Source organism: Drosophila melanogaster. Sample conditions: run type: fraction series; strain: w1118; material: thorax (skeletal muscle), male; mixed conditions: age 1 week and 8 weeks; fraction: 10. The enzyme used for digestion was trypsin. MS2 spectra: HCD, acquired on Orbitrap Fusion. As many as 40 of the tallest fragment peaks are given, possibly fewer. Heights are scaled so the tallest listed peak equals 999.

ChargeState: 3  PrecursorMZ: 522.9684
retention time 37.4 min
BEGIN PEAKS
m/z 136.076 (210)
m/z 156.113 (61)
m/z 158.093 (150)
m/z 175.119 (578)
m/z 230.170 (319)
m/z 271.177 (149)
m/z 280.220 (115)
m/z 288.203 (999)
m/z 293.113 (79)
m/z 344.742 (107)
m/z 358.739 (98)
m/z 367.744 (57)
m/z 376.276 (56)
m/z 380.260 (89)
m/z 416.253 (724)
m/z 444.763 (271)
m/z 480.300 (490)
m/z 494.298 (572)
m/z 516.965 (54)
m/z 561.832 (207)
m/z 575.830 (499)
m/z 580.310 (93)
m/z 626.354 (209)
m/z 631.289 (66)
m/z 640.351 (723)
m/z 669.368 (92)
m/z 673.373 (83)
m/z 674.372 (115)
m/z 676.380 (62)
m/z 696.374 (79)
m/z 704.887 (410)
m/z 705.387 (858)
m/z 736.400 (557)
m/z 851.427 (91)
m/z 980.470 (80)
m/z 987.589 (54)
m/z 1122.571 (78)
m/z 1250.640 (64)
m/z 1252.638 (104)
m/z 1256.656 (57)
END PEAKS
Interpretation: [TMT6plex]-K[TMT6plex]EDGVYELR (prob. 99%)
Modified residues: a TMT 6/10/11-plex tag on the N-terminus and a TMT 6/10/11-plex tag on K1; Monoisotopic mass: 1565.8819 Da; Error: +0.9 ppm; Bond coverage: 8 of 8; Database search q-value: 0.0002; Measured neutral mass: 1565.883 Da; Order not shown by the fragments: none
Annotated peaks: imm Y 136.076, y1-NH3 158.093, y1 175.119, whole tag 230.170, y2-NH3 271.177, y2 288.203, internal YE 293.113, b2 2+ 358.739, b3 2+ 416.253, b4 2+ 444.763, b5 2+ 494.298, precursor-H2O 3+ 516.965, b6 2+ 575.830, y4 580.310, b7 2+ 640.351, y6 736.400, y7 851.427, y8 980.470, b5 987.589